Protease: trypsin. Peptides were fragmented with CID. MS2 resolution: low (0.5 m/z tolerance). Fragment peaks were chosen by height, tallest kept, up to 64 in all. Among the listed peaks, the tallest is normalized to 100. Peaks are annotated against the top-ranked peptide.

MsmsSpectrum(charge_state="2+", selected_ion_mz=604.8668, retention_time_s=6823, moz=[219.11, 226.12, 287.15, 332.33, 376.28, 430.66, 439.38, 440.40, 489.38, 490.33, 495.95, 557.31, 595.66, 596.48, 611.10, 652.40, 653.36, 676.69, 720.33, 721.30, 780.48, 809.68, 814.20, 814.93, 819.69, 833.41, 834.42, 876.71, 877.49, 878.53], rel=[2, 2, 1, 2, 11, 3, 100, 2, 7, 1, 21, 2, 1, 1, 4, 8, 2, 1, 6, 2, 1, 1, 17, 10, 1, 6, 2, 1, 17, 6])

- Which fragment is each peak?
  376.28 y1 +K[+229.1629], 489.38 y2 +L, 652.40 y3 +Y, 877.49 y5 +PQ, 439.38 y5 2+, 495.95 y6 2+ +L, 219.11 b2 +FA, 332.33 b3 +L, 557.31 b5 +PQ, 720.33 b6 +Y, 833.41 b7 +L, 490.33 y2 isotope, 653.36 y3 isotope, 721.30 b6 isotope, 834.42 b7 isotope, 878.53 y5 isotope

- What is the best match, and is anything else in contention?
  FALPQYLK[+229.1629] - 99%

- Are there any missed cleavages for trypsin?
  There are none.